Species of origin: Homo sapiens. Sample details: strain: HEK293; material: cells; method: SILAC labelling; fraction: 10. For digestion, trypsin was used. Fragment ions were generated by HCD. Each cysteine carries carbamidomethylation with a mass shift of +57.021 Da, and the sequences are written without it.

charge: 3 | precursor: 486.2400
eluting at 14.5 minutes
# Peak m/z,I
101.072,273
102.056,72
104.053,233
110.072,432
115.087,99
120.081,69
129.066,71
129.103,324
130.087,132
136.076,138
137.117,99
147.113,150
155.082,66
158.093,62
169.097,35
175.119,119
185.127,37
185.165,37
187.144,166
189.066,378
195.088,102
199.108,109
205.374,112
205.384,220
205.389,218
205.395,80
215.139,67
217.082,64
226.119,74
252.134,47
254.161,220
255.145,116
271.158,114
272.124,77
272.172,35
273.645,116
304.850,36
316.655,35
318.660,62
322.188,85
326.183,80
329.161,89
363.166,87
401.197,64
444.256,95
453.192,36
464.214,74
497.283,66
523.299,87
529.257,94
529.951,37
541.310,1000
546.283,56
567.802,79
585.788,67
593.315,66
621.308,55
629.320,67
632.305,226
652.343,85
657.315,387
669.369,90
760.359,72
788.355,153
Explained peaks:
175.12 y1
272.17 y2
444.26 y4
541.31 y5
271.16 y5++
669.37 y6
254.16 b2
401.20 b3
529.26 b4
657.32 b5
329.16 b5++
788.36 b6
158.09 y1-NH3
255.15 y2-NH3
326.18 y3-NH3
523.30 y5-H2O
652.34 y6-NH3
593.32 b5-CH4SO
629.32 a5
760.36 a6
101.07 immonium Q
104.05 immonium M
Candidates:
- RPM[+15.9949]QQMQPTAPR [0.90]
Chemical formula: C59H101N21O18S2
Precursor error: -6.4 ppm
Share of listed intensity explained: 44%
Backbone bonds with an ion: 9 of 11
Protein's organism: Homo sapiens
Observed mass: 1455.698 Da